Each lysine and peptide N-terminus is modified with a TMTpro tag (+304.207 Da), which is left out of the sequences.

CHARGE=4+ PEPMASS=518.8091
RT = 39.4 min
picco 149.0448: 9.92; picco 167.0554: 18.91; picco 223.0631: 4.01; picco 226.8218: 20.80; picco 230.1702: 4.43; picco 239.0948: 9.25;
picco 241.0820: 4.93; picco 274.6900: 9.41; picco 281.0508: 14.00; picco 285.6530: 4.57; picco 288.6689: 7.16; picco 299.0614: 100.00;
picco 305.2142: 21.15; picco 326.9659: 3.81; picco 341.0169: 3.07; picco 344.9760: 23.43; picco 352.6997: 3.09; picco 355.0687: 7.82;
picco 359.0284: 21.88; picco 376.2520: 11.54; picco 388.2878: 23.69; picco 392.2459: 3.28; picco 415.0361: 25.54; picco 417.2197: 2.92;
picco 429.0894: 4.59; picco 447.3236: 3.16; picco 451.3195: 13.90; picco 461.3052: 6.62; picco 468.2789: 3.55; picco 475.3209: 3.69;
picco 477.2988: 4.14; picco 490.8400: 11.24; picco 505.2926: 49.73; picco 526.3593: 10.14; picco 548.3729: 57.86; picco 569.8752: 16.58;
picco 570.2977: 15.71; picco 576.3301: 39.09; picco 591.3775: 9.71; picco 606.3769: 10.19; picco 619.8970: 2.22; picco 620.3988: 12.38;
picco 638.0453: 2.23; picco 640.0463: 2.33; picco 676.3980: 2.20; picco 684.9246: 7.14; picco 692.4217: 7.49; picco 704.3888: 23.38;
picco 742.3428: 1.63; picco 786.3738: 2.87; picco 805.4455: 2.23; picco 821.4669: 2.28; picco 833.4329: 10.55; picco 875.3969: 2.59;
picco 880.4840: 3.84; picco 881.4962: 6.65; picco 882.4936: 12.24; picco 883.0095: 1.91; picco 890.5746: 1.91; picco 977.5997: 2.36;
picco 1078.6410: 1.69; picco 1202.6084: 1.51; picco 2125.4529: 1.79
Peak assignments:
m/z 274.6900: y(2) 2+
m/z 305.2142: cleaved tag
m/z 376.2520: b(1)
m/z 451.3195: y(1)
m/z 477.2988: a(2)
m/z 490.8400: y(3) 2+
m/z 505.2926: b(2)
m/z 526.3593: y(4) 2+
m/z 548.3729: y(2)
m/z 569.8752: y(5) 2+
m/z 576.3301: b(3)
m/z 591.3775: internal SAK
m/z 620.3988: y(6) 2+
m/z 676.3980: a(4)
m/z 684.9246: y(7) 2+
m/z 692.4217: internal TSAK
m/z 704.3888: b(4)
m/z 833.4329: b(5)
Candidate sequences:
* AEAQETSAKPK - confident, 99%
Modifications: only the fixed ones | Molecular formula: C72[13C]21H157N17[15N]6O28 | Precursor error: -1.1 ppm | Cleavages seen: 10 of 10 | Organism: Bdellovibrio bacteriovorus | Observed mass: 2071.207 Da | Residues the ladder does not order: none

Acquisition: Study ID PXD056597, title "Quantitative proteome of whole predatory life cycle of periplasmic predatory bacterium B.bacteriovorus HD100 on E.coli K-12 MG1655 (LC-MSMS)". Material from Bdellovibrio bacteriovorus HD100 was analysed. The sample: strain: HD100 and K-12 MG1655; material: cell pellet; genotype: wild type; medium: Ca/HEPES buffer. The peptides come from proteins digested with trypsin. Data were collected on Orbitrap Fusion Lumos.